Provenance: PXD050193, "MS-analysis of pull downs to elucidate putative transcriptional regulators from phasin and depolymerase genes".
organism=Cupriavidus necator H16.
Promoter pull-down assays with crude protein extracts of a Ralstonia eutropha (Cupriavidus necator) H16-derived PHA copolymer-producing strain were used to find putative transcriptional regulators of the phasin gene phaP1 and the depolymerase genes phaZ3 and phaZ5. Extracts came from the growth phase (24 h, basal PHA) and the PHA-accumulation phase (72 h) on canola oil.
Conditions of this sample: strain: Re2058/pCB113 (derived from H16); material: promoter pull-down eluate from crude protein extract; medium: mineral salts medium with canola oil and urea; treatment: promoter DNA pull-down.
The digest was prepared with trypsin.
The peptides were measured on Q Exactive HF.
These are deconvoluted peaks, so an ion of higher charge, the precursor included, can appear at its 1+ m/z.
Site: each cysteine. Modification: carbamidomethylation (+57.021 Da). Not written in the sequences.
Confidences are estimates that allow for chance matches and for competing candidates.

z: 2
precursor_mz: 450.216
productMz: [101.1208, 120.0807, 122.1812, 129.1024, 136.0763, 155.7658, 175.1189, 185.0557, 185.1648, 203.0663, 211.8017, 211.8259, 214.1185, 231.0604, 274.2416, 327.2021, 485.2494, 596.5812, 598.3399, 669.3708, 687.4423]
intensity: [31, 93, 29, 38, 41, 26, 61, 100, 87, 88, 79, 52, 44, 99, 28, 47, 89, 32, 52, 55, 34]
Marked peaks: y(1)+ = 175.12; y(3)+ = 485.25; y(4)+ = 598.34; y(5)+ = 669.37; b(2)+ = 231.06; a(2)+ = 203.07; immonium F = 120.08; immonium Y = 136.08
Peptide call: DDALYFR
Match confidence: almost certain, 99%
Modified residues: none | Molecular formula: C41H58N10O13 | Calculated monoisotopic mass: 898.4185 Da | Bonds covered: 4 of 6 | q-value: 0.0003